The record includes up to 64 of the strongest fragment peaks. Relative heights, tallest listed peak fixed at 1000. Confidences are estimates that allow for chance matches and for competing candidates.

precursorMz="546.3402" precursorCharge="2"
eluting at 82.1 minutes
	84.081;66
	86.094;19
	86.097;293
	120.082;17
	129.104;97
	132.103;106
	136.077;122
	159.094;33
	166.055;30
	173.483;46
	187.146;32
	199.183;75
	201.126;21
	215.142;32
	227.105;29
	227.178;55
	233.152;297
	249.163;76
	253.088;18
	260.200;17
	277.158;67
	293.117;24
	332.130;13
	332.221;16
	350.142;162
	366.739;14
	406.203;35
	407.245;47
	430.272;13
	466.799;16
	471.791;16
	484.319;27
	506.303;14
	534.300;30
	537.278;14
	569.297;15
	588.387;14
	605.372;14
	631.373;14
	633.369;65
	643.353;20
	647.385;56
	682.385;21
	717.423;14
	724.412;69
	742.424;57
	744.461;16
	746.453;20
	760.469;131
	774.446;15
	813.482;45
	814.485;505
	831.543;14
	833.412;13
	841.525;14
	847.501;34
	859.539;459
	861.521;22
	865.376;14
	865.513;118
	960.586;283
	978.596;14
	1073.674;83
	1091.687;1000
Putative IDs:
  LLKEYLVTL, 0.99
Modified residues: none
Formula: C53H90N10O14
Theoretical neutral mass: 1090.6638 Da
Mass error: +1.9 ppm
Intensity explained: 68%
Backbone bonds with an ion: 7 of 8
From protein: NBAS subunit of NRZ tethering complex (NBAS, A2RRP1)
Location: 953-961
Neutral mass: 1090.666 Da
Residues the ladder does not order: K3-E4
Ion assignments: 84.08 is imm(K-NH3); 86.10 is imm(L/I); 132.10 is y1; 136.08 is imm(Y); 199.18 is a2; 201.13 is internal VT; 215.14 is y2-H2O; 227.18 is b2; 233.15 is y2; 249.16 is internal YL-CO; 277.16 is internal YL; 293.12 is internal EY; 332.22 is y3; 406.20 is internal EYL; 430.27 is b7 2+; 471.79 is b8-H2O 2+; 484.32 is b4; 534.30 is internal LKEY; 647.39 is b5; 760.47 is b6; 831.54 is a7; 841.53 is b7-H2O; 847.50 is y7-H2O; 859.54 is b7; 865.51 is y7; 960.59 is b8; 978.60 is y8; 1091.69 is precursor

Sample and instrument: Organism(s): Homo sapiens. Conditions of this sample: run type: fraction series; strain: SK-N-MC expressing HLA-A*02:01; material: cells; health: Ewing sarcoma; treatment: untreated; extract: HLA class I peptides (bb7.2 immunoprecipitation); fraction: 1. Take into account that no protease digestion was applied to these peptides. Note that the instrument was Orbitrap Fusion.